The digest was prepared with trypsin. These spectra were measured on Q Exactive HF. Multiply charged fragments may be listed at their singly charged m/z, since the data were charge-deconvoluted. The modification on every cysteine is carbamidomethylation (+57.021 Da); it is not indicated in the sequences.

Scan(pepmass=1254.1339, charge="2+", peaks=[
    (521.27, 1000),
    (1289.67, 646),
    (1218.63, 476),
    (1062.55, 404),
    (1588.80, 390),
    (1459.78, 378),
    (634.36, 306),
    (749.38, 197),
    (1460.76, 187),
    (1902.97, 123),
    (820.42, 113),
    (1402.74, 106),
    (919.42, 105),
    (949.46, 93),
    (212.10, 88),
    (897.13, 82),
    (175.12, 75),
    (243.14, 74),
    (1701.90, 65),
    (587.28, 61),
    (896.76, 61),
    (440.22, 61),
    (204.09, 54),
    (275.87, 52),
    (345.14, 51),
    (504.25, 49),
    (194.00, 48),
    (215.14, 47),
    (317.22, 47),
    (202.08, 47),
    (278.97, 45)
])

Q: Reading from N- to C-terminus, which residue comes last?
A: K, lysine.

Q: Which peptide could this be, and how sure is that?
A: STSSLESNLEGLAGVLEADLPNYK
ID confidence: 99%

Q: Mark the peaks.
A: 212.10 = int PN | 345.14 = b(4)-H2O+ | 440.22 = int DLPN | 504.25 = y(4)-NH3+ | 521.27 = y(4)+ | 587.28 = b(6)-H2O+ | 634.36 = y(5)+ | 749.38 = y(6)+ | 820.42 = y(7)+ | 919.42 = b(9)+ | 949.46 = y(8)+ | 1062.55 = y(9)+ | 1218.63 = y(11)+ | 1289.67 = y(12)+ | 1402.74 = y(13)+ | 1459.78 = y(14)+ | 1588.80 = y(15)+ | 1701.90 = y(16)+ | 1902.97 = y(18)+